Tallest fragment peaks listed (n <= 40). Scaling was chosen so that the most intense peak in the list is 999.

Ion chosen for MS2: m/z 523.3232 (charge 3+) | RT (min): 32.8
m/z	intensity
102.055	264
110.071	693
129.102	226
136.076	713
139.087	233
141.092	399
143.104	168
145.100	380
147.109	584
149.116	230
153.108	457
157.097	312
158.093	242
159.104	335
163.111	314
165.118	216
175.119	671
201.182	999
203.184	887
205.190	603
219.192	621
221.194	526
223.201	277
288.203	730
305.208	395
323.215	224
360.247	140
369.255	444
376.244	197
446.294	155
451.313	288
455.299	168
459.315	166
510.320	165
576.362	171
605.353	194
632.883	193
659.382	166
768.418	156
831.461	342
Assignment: [iTRAQ8plex]-K[iTRAQ8plex]ATIEELR (98%)
Mods: an iTRAQ 8-plex tag on the N-terminus and an iTRAQ 8-plex tag on K1
Chemical formula: C55[13C]14H122N18[15N]2O20
Theoretical neutral mass: 1566.9555 Da
Precursor error: -4.9 ppm
Neutral mass: 1566.948 Da
Order not fixed by the main ion series: A2-T3, I4-E5
Explained peaks: 288.203: y(2); 175.119: y(1); 369.255: b(1)++; 831.461: y(7); 102.055: immonium E; 158.093: y(1)-NH3; 576.362: b(5)++; 455.299: b(3)++; 659.382: y(5); 446.294: b(3)-H2O++

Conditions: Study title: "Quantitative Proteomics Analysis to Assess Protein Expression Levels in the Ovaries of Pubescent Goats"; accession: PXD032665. Organism(s): Capra hircus. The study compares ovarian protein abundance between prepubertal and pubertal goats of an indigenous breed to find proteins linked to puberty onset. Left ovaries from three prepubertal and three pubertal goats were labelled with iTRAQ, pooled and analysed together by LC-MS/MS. Sample details: strain: Anhui white goat; material: ovary; itraq mix: prepubertal and pubertal ovaries. The enzyme used for digestion was trypsin. Instrument of acquisition: Q Exactive HF.